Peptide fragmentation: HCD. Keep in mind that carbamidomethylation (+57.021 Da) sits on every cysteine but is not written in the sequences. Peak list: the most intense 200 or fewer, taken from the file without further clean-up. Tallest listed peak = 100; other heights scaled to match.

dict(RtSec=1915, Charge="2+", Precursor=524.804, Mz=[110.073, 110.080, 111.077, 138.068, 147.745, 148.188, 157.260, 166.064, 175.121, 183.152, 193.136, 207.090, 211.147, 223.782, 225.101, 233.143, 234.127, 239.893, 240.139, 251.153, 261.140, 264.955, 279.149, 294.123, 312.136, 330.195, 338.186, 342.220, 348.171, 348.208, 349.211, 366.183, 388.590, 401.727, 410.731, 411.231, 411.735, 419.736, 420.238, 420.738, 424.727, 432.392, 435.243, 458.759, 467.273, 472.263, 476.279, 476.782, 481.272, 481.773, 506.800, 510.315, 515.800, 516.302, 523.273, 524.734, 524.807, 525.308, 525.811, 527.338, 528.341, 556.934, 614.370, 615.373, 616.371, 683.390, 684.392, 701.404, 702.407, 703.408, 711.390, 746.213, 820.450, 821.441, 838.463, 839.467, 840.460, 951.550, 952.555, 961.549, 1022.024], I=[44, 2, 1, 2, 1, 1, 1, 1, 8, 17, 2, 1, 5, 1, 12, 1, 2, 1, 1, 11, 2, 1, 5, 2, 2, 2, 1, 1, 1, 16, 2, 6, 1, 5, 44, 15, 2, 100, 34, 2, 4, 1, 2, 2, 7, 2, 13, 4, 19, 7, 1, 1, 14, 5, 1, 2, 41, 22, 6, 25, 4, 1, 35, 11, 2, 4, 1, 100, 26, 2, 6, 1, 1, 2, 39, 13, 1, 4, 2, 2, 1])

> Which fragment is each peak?
110.073 (immonium H), 111.077 (immonium H M+1), 175.121 (y1), 183.152 (a2), 193.136 (b2-H2O), 207.090 (HS-H2O internal), 211.147 (b2), 225.101 (HS internal), 240.139 (PAA internal), 251.153 (LH internal), 294.123 (HSS-H2O internal), 312.136 (HSS internal), 330.195 (b3-H2O), 338.186 (LHS internal), 342.220 (y3-NH3), 348.208 (b3), 349.211 (b3 M+1), 410.731 (y8-H2O++), 411.231 (y8-H2O++ M+1), 411.735 (y8-H2O++ M+2), 419.736 (y8++), 420.238 (y8++ M+1), 420.738 (y8++ M+2), 435.243 (b4), 467.273 (y9-H2O++), 476.279 (y9++), 476.782 (y9++ M+1), 510.315 (y5-NH3), 515.800 (prec-H2O++), 516.302 (prec-H2O++ M+1), 524.807 (prec++), 525.308 (prec++ M+1), 525.811 (prec++ M+2), 527.338 (y5), 528.341 (y5 M+1), 614.370 (y6), 615.373 (y6 M+1), 616.371 (y6 M+2), 683.390 (y7-H2O), 684.392 (y7-H2O M+1), 701.404 (y7), 702.407 (y7 M+1), 703.408 (y7 M+2), 820.450 (y8-H2O), 821.441 (y8-NH3), 838.463 (y8), 839.467 (y8 M+1), 951.550 (y9), 952.555 (y9 M+1)

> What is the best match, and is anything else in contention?
PLHSSPAALR
Probability correct: 99%

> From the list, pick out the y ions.
y1, y5, y6, y7, y8 and y9.

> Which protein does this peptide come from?
Speriolin-like protein (SPATC1L, Q9H0A9), residues 295 to 304.

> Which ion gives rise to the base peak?
The ion y7 accounts for m/z 701.404: the last 7 residues (SSPAALR), charge 1+.